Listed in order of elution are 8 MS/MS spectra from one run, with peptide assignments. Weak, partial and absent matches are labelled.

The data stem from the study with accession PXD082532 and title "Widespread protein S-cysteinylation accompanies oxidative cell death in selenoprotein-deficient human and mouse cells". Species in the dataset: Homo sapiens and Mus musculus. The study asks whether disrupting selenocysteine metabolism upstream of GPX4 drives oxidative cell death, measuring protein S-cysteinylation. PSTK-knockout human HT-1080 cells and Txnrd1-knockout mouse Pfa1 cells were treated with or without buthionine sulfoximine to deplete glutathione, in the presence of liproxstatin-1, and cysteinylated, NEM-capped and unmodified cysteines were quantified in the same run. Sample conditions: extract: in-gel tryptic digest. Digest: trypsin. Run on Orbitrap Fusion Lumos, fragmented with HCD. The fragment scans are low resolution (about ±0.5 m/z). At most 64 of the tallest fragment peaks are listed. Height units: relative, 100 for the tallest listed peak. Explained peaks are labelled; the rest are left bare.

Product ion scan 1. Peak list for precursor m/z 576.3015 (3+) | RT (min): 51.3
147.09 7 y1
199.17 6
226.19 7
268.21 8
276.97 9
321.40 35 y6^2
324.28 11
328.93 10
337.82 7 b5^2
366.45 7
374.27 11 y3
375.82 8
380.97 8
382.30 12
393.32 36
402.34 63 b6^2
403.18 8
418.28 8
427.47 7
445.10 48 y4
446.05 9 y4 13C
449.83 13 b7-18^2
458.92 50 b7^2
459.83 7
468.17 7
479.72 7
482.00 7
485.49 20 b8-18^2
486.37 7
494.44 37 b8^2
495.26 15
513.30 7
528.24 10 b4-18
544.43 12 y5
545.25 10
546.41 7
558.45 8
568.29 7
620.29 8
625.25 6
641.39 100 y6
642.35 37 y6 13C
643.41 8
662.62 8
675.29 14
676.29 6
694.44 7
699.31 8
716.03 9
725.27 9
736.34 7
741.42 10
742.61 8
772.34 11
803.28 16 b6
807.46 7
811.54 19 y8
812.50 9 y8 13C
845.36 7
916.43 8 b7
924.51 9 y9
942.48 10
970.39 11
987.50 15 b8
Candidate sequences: {"(ac)-NHDHQEIAVPVANLK": "55%", "other": "45%"}

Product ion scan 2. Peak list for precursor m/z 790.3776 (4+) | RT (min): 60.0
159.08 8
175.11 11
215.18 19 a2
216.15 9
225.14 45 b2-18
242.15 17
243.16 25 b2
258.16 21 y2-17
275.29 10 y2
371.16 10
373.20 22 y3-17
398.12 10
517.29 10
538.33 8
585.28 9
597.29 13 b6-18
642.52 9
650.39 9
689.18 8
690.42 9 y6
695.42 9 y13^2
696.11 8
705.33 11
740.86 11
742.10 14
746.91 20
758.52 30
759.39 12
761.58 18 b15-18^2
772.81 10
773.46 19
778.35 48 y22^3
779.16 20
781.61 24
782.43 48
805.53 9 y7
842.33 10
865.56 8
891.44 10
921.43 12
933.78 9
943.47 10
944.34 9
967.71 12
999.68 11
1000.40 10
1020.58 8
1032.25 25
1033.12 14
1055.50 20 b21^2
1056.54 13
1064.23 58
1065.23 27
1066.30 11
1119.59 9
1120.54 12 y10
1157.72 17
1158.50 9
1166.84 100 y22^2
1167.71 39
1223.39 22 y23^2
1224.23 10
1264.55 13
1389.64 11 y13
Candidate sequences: {"(ac)-VTVDTGVIPASEEKAETPTAAEDDNEGDKK": "35%", "other": "65%"}

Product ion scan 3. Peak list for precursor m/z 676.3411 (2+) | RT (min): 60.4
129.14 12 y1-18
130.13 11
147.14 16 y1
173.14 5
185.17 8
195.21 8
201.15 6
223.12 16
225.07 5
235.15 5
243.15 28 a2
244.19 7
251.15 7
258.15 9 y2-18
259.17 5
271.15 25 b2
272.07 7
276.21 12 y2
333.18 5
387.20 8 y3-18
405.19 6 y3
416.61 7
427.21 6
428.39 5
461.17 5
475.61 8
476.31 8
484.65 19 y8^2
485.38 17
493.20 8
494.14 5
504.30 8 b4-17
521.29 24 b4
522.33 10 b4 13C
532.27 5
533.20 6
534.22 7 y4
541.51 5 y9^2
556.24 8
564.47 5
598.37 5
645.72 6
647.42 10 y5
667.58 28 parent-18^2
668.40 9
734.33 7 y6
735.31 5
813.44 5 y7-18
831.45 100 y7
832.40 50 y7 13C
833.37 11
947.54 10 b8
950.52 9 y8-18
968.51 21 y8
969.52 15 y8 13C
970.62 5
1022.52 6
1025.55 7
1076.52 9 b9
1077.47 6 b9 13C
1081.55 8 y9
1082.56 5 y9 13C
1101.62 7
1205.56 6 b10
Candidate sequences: {"(ac)-DLLHPSLEEEK": "80%", "other": "20%"}

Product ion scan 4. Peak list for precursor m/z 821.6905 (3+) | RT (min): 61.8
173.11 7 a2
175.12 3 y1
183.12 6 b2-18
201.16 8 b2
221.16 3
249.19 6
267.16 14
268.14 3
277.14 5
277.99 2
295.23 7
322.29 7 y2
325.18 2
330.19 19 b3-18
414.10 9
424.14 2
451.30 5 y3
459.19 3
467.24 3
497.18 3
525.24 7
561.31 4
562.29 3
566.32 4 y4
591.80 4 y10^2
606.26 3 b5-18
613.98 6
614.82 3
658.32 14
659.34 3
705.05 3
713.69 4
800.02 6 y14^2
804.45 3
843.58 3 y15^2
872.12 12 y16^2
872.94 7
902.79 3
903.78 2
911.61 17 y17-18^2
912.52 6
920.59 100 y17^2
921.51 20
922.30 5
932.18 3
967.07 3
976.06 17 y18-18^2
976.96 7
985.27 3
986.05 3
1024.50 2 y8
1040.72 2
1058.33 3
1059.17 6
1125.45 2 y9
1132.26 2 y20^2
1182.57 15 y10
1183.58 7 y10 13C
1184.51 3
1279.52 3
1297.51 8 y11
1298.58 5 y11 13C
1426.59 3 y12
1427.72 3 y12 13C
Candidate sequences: {"VTFFEPGSGDEN(deam)GTSNKEDEFR": "98%"}
Elemental formula: C105H151N27O42; Monoisotopic mass: 2462.0510 Da; Bonds covered: 14 of 21; Source protein: Double-stranded RNA-binding protein Staufen homolog 1 (STAU1, O95793)

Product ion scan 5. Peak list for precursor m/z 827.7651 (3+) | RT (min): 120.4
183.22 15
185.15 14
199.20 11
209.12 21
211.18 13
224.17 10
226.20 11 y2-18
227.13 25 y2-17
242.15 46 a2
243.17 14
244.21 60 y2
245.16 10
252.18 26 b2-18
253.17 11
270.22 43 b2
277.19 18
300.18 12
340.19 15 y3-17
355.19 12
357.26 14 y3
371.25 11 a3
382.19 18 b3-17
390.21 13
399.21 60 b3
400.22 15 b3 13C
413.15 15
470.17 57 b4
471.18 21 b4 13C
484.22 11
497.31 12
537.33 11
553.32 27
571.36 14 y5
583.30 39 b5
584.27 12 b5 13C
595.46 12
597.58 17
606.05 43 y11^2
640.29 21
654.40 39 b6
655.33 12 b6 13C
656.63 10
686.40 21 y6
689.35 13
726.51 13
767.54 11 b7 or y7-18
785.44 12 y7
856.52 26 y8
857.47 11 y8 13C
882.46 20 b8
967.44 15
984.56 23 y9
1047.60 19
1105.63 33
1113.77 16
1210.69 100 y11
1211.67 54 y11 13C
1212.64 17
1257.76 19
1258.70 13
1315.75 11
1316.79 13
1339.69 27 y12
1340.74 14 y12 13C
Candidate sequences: {"(ac)-NLEALALDLM(ox)EPEQAVDLTLPK": "90%"}
Elemental formula: C109H181N25O38S; Monoisotopic mass: 2480.2720 Da; Bonds covered: 15 of 21; Source protein: X-ray repair cross-complementing protein 6 (XRCC6, P12956)

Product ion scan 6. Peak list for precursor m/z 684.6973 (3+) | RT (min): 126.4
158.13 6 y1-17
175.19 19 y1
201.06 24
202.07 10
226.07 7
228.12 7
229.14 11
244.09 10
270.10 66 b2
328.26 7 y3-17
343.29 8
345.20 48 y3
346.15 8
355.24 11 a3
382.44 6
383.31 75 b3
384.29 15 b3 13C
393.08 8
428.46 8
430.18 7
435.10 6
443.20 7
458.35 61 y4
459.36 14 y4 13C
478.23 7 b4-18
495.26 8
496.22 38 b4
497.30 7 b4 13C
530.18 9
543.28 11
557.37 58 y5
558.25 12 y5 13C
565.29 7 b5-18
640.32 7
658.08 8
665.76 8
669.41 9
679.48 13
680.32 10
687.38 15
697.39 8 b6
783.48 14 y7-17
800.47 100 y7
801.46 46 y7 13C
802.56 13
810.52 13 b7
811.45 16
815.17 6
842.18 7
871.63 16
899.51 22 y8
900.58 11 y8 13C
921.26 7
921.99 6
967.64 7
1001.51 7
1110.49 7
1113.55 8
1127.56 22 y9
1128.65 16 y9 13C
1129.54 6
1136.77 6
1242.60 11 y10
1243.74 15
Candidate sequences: {"(ac)-LNIISNLDC(nem)VNEVIGIR": "85%", "other": "15%"}
Elemental formula: C89H150N24O29S; Monoisotopic mass: 2051.0721 Da; Bonds covered: 12 of 16

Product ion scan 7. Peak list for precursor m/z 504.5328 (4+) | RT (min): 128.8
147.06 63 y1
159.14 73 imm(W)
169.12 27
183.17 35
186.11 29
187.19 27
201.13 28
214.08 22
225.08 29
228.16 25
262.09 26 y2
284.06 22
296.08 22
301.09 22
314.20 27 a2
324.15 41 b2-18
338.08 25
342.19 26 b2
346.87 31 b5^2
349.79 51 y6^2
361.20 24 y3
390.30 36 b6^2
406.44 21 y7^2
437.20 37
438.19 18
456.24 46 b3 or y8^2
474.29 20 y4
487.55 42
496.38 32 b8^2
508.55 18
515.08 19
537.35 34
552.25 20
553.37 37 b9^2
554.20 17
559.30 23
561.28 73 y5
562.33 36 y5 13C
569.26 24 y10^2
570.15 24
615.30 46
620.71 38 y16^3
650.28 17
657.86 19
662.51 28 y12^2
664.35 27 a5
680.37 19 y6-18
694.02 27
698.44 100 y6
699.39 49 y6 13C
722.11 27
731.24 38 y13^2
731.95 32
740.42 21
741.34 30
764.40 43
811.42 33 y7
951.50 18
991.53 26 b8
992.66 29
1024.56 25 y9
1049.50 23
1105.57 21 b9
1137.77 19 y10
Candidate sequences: {"(ac)-IWNVHSVLNVLHSLVDK": "80%", "other": "20%"}

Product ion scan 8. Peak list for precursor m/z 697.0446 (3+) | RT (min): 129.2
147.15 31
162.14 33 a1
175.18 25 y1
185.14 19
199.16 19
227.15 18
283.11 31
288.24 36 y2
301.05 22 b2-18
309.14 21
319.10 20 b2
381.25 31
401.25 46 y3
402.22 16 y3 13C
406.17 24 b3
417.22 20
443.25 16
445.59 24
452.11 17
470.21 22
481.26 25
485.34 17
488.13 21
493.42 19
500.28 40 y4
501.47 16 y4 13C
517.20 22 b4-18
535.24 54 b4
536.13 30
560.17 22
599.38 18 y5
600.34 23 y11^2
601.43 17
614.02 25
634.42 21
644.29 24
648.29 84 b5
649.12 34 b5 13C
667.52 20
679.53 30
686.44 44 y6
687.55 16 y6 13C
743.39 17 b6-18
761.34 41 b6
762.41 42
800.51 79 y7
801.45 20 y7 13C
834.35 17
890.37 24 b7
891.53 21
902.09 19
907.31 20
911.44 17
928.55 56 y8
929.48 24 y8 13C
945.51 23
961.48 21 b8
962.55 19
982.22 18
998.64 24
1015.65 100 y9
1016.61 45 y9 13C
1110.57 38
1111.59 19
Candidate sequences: {"(ac)-FESEILEAISQNSVVIIR": "70%", "other": "30%"}